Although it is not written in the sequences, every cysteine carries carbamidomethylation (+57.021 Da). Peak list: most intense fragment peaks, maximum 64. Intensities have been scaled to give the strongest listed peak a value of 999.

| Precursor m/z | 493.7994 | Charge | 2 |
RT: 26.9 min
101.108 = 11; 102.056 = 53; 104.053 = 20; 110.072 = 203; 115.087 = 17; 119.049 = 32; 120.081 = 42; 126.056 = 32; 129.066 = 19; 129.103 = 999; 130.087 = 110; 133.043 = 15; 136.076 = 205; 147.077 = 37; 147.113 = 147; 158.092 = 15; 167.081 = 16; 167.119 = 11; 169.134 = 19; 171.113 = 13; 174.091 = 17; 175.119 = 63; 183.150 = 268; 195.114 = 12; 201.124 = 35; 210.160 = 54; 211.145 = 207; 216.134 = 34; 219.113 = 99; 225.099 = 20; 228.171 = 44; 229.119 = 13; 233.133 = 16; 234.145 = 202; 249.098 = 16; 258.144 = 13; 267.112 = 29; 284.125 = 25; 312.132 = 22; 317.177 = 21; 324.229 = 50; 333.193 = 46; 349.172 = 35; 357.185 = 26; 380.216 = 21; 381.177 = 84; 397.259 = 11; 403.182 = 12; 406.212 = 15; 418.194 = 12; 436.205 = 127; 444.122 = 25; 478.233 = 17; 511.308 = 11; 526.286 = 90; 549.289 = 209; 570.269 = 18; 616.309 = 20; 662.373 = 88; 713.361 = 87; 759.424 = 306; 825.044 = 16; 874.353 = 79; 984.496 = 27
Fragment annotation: y1 +K at 147.11, y2 +S at 234.15, y3 +D at 349.17, y4 +S at 436.21, y5 +L at 549.29, y6 +L at 662.37, y7 +P at 759.42, y7++ at 380.22, b2 +KV at 228.17, y1-H2O at 129.10, y1-NH3 at 130.09, y2-H2O at 216.13, y4-H2O at 418.19, b2-H2O at 210.16, b2-NH3 at 211.15, a1 at 101.11, int(PLL) at 324.23, int(LSDS) at 403.18, int(PLLSD) at 526.29
Best candidate: KVPLLSDSK, probability 99%
Modifications: none
Chemical formula: C44H79N11O14
Bond coverage: 7 of 8
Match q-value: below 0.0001
Source protein: Phenylalanine--tRNA ligase beta subunit (pheT, A0AA87NP38)
Location: 212-220

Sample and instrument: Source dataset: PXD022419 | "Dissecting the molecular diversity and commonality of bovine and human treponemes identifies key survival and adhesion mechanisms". Proteins were cut into peptides with trypsin. Acquisition instrument: Q Exactive.